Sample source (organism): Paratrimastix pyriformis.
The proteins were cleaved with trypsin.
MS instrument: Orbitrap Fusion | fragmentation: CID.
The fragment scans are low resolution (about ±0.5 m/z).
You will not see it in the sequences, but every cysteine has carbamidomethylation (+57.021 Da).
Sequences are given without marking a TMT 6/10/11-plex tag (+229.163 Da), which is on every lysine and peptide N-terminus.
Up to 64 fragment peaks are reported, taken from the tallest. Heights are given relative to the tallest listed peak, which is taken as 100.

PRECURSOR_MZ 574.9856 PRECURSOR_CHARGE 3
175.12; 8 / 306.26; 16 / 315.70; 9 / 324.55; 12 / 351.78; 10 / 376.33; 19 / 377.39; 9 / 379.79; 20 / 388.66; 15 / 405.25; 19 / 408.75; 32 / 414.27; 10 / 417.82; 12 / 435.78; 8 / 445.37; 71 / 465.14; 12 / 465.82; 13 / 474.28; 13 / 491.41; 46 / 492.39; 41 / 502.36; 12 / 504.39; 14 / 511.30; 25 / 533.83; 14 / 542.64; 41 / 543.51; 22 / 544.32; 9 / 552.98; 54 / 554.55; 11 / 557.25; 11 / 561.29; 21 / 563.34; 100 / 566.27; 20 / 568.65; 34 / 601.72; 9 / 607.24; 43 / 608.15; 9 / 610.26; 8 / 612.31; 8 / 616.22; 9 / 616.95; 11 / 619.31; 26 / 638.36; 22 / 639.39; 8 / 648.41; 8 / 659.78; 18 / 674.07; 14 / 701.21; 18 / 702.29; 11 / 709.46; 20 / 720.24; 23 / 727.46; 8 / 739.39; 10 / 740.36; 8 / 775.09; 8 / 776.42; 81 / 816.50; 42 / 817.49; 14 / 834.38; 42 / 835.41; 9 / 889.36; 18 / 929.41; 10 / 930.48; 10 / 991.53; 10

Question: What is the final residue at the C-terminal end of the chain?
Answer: R, that is, arginine.

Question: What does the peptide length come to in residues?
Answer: 13 residues in total.

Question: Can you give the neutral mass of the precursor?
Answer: The neutral mass is 1721.935 Da, from (m/z − 1.00728) × 3.

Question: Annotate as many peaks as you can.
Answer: 175.12 [y(1)], 306.26 [y(2)], 405.25 [y(3)], 504.39 [y(4)], 619.31 [y(5)], 720.24 [y(6)], 834.38 [y(7)], 417.82 [y(7)²⁺], 474.28 [y(8)²⁺], 414.27 [b(2)], 561.29 [b(3)], 648.41 [b(4)], 776.42 [b(5)], 445.37 [b(6)²⁺], 502.36 [b(7)²⁺], 552.98 [b(8)²⁺], 610.26 [b(9)²⁺], 659.78 [b(10)²⁺], 709.46 [b(11)²⁺], 775.09 [b(12)²⁺], 930.48 [y(8)-NH3], 835.41 [y(7) M+1]

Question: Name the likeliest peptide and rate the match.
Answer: AIFSQLNTDVVMR
Certainty: 99%

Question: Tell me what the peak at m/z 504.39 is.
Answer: m/z 504.39 is y(4): the last 4 residues (VVMR), charge 1+.

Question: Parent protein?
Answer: Peroxisomal assembly protein PEX3 (PAPYR_5495, A0ABQ8UHP2), residues 75 to 87.

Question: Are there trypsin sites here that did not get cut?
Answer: Missed sites: 0.